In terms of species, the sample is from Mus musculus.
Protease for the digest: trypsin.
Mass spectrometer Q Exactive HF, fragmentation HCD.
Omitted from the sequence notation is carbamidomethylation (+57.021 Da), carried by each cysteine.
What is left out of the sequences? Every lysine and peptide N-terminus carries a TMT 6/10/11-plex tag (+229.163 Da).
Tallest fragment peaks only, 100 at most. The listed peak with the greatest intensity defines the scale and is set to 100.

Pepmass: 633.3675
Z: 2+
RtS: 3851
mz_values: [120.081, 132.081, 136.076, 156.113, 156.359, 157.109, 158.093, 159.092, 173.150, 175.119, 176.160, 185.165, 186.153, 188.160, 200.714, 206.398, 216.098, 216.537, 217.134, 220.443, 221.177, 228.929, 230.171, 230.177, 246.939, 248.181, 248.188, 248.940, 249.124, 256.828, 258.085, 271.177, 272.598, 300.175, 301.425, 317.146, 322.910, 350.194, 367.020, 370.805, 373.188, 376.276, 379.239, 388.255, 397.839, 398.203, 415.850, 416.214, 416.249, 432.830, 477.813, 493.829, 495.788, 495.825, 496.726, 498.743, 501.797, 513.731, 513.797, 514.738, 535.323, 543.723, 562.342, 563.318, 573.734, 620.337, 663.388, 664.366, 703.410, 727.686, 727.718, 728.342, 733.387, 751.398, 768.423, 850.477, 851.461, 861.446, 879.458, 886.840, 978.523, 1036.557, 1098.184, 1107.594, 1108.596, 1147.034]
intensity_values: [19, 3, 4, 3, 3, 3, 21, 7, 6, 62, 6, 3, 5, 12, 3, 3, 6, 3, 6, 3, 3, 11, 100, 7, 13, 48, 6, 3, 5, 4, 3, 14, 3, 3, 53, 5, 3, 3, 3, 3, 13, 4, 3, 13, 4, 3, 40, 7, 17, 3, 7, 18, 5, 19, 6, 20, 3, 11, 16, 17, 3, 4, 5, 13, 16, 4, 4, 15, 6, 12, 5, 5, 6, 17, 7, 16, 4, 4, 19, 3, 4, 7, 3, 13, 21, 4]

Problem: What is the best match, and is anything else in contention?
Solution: WFTSQVIR
Probability correct: 0.99

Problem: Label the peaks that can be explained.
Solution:
ion	m/z
immonium F	120.081
y1-H2O	157.109
y1-NH3	158.093
immonium W	159.092
y1	175.119
whole tag	230.171
y2-NH3	271.177
int(TSQ)	317.146
a1	388.255
int(TSQV)	416.214
b1	416.249
a2	535.323
b2	563.318
b3	664.366
y6	703.410
b4-H2O	733.387
b4	751.398
y7	850.477
a5	851.461
b5-H2O	861.446
b5	879.458
b6	978.523

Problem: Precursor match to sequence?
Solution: That is an error of +5.8 ppm, since the calculated m/z is 633.3638.